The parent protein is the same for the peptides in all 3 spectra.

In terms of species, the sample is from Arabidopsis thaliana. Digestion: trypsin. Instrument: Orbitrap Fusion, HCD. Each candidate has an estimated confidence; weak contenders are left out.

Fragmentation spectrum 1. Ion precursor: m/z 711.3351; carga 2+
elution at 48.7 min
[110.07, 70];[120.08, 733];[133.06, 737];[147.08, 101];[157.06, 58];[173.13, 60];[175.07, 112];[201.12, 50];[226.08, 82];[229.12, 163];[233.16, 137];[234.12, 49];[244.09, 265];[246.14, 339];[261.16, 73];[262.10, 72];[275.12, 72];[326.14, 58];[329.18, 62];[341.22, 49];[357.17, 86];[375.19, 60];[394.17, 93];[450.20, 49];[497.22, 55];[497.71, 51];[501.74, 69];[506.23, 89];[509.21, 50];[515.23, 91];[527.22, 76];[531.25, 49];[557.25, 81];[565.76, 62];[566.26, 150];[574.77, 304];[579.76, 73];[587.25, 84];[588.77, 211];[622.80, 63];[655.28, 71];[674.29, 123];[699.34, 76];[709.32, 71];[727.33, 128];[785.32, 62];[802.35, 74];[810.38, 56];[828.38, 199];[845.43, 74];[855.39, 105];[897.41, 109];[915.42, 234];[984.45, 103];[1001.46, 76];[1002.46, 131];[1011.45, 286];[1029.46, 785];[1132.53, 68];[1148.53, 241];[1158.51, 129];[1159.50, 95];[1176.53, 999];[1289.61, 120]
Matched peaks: 110.07 is Imm-H | 120.08 is Imm-F | 133.06 is y1+ | 147.08 is a2+ | 157.06 is b2-H2O+ | 173.13 is int SL-CO | 175.07 is b2+ | 201.12 is int SL | 229.12 is y2-NH3+ | 233.16 is int FL-CO | 244.09 is b3-H2O+ | 246.14 is y2+ | 261.16 is int FL | 262.10 is b3+ | 326.14 is int SHT | 329.18 is int SLQ | 357.17 is b4-H2O+ | 375.19 is b4+ | 450.20 is int TSNF | 506.23 is b10-H2O++ | 515.23 is b10++ | 579.76 is b11-H2O++ | 588.77 is b11++ | 699.34 is a7+ | 709.32 is b7-H2O+ | 727.33 is b7+ | 810.38 is b8-H2O+ | 828.38 is b8+ | 897.41 is b9-H2O+ | 915.42 is b9+ | 1001.46 is a10+ | 1011.45 is b10-H2O+ | 1029.46 is b10+ | 1148.53 is a11+ | 1158.51 is b11-H2O+ | 1159.50 is b11-NH3+ | 1176.53 is b11+ | 1289.61 is b12+
Top hit: SSSLQSHTSNFLN (confidence 99%)

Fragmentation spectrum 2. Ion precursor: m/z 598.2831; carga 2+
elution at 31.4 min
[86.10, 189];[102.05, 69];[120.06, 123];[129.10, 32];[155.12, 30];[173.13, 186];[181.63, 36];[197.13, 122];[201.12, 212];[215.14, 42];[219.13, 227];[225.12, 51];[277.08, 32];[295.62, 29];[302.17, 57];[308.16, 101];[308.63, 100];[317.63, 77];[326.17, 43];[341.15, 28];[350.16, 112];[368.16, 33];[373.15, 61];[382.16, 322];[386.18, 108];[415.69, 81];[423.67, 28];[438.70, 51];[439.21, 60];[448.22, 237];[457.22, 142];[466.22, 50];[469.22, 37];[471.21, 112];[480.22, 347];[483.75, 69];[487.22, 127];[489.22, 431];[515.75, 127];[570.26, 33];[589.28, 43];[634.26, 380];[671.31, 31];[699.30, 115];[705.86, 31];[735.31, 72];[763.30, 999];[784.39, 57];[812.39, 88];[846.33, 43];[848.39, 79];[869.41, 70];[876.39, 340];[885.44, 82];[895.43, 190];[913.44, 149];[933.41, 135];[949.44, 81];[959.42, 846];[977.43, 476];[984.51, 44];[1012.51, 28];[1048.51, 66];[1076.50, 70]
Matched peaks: 86.10 is Imm-L/I | 102.05 is y1-H2O+ | 120.06 is y1+ | 197.13 is int LT-H2O | 201.12 is y2-H2O+ | 215.14 is int LT | 219.13 is y2+ | 277.08 is int M(ox)E | 302.17 is y3-H2O+ | 308.63 is b5-H2O++ | 317.63 is b5++ | 373.15 is b6-H2O++ | 382.16 is b6++ | 386.18 is b3+ | 438.70 is b7++ | 469.22 is b4-H2O+ | 480.22 is b8-H2O++ | 487.22 is b4+ | 489.22 is b8++ | 570.26 is b5-CH4SO+ | 589.28 is p-H2O++ | 634.26 is b5+ | 699.30 is b6-CH4SO+ | 735.31 is a6+ | 763.30 is b6+ | 812.39 is b7-CH4SO+ | 848.39 is a7+ | 876.39 is b7+ | 913.44 is b8-CH4SO+ | 949.44 is a8+ | 959.42 is b8-H2O+ | 977.43 is b8+ | 1012.51 is b9-CH4SO+ | 1048.51 is a9+ | 1076.50 is b9+
Top hit: RNDTM(ox)ELTVT (confidence 99%)

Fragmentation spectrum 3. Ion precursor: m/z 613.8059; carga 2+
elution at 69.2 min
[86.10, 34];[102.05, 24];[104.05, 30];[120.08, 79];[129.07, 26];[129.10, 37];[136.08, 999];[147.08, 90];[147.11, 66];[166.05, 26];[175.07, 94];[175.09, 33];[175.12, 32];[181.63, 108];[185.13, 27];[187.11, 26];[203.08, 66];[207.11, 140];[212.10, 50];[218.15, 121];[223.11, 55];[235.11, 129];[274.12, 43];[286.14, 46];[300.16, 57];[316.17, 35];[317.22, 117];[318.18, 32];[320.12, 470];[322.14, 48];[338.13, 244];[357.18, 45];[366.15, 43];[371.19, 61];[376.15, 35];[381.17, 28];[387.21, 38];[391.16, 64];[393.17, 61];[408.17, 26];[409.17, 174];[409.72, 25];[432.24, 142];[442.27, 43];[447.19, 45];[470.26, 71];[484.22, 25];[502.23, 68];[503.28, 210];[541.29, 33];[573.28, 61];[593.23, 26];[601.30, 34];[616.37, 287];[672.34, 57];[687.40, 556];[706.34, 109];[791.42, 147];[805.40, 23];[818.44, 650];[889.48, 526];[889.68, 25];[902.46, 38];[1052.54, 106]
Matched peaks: 86.10 is Imm-L/I | 104.05 is Imm-M | 129.10 is y1-H2O+ | 136.08 is Imm-Y | 147.08 is a2+ | 147.11 is y1+ | 175.07 is b2+ | 175.09 is int AM-CO | 185.13 is int AL | 203.08 is int AM | 207.11 is int YA-CO | 218.15 is y2+ | 235.11 is int YA | 274.12 is int AMA | 286.14 is int ADV | 300.16 is int LAD | 316.17 is int MAL | 317.22 is y3+ | 320.12 is b3-H2O+ | 322.14 is int SYA | 338.13 is b3+ | 357.18 is int ADVA | 366.15 is int YAM | 371.19 is int ALAD | 381.17 is a4+ | 387.21 is int AMAL | 391.16 is b4-H2O+ | 409.17 is b4+ | 409.72 is y8++ | 432.24 is y4+ | 503.28 is y5+ | 593.23 is b6-H2O+ | 616.37 is y6+ | 687.40 is y7+ | 818.44 is y8+ | 889.48 is y9+ | 1052.54 is y10+
Top hit: SSYAMALADVAK (confidence 99%)

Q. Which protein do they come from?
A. ATP synthase subunit delta, chloroplastic (ATPD, Q9SSS9).

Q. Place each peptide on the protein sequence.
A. SSYAMALADVAK (53-64), RNDTMELTVT (65-74), SSSLQSHTSNFLN (112-124).

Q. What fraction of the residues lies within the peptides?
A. Sequence coverage: 35/234 residues, 15%.